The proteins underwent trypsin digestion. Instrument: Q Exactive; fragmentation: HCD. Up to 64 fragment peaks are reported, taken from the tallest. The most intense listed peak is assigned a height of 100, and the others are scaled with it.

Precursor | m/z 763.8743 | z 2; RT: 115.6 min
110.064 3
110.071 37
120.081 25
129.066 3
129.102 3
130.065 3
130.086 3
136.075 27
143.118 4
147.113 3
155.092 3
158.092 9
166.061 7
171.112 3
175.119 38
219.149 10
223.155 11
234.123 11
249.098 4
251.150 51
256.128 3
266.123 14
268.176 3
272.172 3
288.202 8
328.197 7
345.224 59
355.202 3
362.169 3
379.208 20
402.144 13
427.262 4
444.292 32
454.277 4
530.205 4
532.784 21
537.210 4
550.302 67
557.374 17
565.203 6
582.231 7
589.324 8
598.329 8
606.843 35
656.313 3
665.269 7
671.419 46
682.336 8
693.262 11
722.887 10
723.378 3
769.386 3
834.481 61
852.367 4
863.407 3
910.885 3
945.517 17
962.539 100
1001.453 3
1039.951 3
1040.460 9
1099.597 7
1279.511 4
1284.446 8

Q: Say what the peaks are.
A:
imm(H) 110.071
imm(Y) 136.075
internal-GL-CO 143.118
y1-NH3 158.092
internal-GL 171.112
y1 175.119
internal-LH-CO 223.155
internal-LH 251.150
internal-HQ 266.123
y2 288.202
y3-NH3 328.197
y3 345.224
internal-LHQ 379.208
internal-C(triox)LH 402.144
y4-NH3 427.262
y4 444.292
internal-C(triox)LHQ 530.205
a4 537.210
y9 2+ 550.302
y5 557.374
b4 565.203
y10-NH3 2+ 598.329
y10 2+ 606.843
a5 665.269
y6 671.419
y11 2+ 682.336
b5 693.262
y7 834.481
y8-NH3 945.517
y8 962.539
y9 1099.597

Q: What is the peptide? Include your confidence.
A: YC(triox)LHQYNIVGLR (90%)